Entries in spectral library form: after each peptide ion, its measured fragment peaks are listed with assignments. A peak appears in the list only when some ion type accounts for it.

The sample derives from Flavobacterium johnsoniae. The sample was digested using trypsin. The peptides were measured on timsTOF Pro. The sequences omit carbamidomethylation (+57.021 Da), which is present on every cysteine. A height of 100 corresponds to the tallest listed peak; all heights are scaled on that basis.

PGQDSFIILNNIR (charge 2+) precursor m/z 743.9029
(283.137, 6) "b3"
(385.220, 2) "y3-NH3"
(398.162, 5) "b4"
(402.248, 3) "y3"
(467.186, 2) "b5-H2O"
(478.189, 2) "QDSF internal"
(485.199, 5) "b5"
(516.291, 5) "y4"
(614.256, 4) "b6-H2O"
(629.370, 14) "y5"
(657.864, 4) "y11-H2O++"
(658.358, 5) "y11-NH3++"
(686.859, 2) "y12-NH3++"
(735.384, 10) "prec-NH3++"
(855.537, 9) "y7"
(858.429, 3) "b8"
(971.520, 3) "b9"
(1002.608, 4) "y8"
(1089.644, 8) "y9"
(1389.756, 5) "y12"
(1486.799, 100) "prec"
Assignment confidence: 99%

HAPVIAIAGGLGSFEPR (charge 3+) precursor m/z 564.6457
(209.104, 1) "b2"
(255.142, 2) "y2-NH3"
(268.167, 2) "APV internal"
(272.169, 16) "y2"
(295.176, 6) "b6++"
(310.213, 2) "PVI internal"
(378.227, 1) "b8-H2O++"
(381.250, 7) "APVI internal"
(401.212, 3) "y3"
(405.222, 14) "b4"
(421.172, 1) "GSFE internal"
(444.260, 2) "b10++"
(451.225, 1) "y9-H2O++"
(494.330, 2) "PVIAI internal"
(500.799, 1) "b11++"
(518.308, 28) "b5"
(548.282, 13) "y4"
(561.349, 5) "a6"
(589.345, 100) "b6"
(635.314, 21) "y5"
(674.325, 7) "y6-H2O"
(674.436, 7) "a7"
(692.336, 81) "y6"
(701.872, 1) "b15-H2O++"
(702.428, 26) "b7"
(773.466, 16) "b8"
(805.419, 14) "y7"
(830.488, 5) "b9"
(862.442, 20) "y8"
(887.508, 30) "b10"
(901.459, 3) "y9-H2O"
(919.463, 46) "y9"
(990.500, 23) "y10"
(1103.584, 4) "y11"
Assignment confidence: 99%

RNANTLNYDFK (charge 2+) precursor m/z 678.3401
(294.181, 2) "y2"
(409.207, 2) "y3"
(557.284, 2) "b5"
(572.281, 2) "y4"
(669.826, 2) "prec-NH3++"
(686.319, 2) "y5"
(947.473, 3) "b8"
(1062.494, 13) "b9"
(1209.568, 2) "b10"
(1355.669, 100) "prec"
Assignment confidence: 99%

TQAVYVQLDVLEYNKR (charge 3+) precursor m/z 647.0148
(334.177, 8) "AVY internal"
(391.197, 13) "YVQ internal"
(400.213, 10) "b4"
(456.244, 19) "VQLD internal"
(545.278, 9) "b5-H2O"
(575.310, 6) "y9++"
(575.812, 7) "y9++ M+1"
(630.840, 24) "y10-NH3++"
(639.341, 15) "y10++"
(709.362, 28) "y5"
(819.933, 12) "y13++"
(822.451, 42) "y6"
(855.467, 79) "y14++"
(910.974, 10) "y15-NH3++"
(921.509, 2) "y7"
(1036.537, 35) "y8"
(1376.746, 37) "y11"
(1539.824, 100) "y12"
Assignment confidence: 99%

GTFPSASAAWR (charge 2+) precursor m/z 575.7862
(343.161, 2) "PSAS internal"
(366.171, 3) "y7-NH3++"
(385.189, 3) "b4-H2O"
(496.755, 22) "y9++"
(503.268, 5) "y4"
(590.308, 16) "y5"
(630.281, 3) "b7-H2O"
(661.342, 19) "y6"
(730.354, 10) "y7-H2O"
(748.373, 30) "y7"
(845.426, 100) "y8"
(992.503, 22) "y9"
Assignment confidence: 99%